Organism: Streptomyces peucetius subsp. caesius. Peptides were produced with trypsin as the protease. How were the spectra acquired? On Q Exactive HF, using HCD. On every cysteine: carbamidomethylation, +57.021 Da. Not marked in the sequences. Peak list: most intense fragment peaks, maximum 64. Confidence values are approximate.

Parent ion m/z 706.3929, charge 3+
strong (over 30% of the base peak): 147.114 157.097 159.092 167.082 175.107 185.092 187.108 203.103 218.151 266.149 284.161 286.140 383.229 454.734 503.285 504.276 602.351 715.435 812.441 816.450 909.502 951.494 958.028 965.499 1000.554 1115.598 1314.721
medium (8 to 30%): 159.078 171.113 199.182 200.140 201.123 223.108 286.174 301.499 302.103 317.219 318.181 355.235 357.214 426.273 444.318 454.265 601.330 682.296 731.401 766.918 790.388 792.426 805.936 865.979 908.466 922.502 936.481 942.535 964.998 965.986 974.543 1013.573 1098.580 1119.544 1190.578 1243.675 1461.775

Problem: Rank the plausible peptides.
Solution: TTPSVVAFAKN(+0.98)GEVLVGEVAK
Probability correct: 0.99
Alternative assignments: none found

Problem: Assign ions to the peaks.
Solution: y1 at 147.114 | y2 at 218.151 | y3 at 317.219 | y5 at 503.285 | y6 at 602.351 | y7 at 715.435 | y10 at 1000.554 | y11 at 1115.598 | y12 at 1243.675 | y13 at 1314.721 | y14 at 1461.775 | y14^2+ at 731.401 | y15^2+ at 766.918 | y16^2+ at 816.450 | y17^2+ at 865.979 | y18^2+ at 909.502 | y19^2+ at 958.028 | b2 at 203.103 | y2-H2O at 200.140 | y2-NH3 at 201.123 | y11-NH3 at 1098.580 | b2-H2O at 185.092 | a2 at 175.107 | internal-VG at 157.097 | internal-VA at 171.113 | internal-SV at 187.108 | internal-PSV-H2O at 266.149 | internal-PSV at 284.161 | internal-TPS at 286.140 | internal-SVV at 286.174 | internal-VAF at 318.181 | internal-SVVA at 357.214 | internal-PSVV at 383.229 | internal-PSVVA at 454.265 | internal-PSVVAF at 601.330

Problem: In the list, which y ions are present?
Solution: y1, y2, y3, y5, y6, y7, y10, y11, y12, y13, y14, y15, y16, y17, y18 and y19.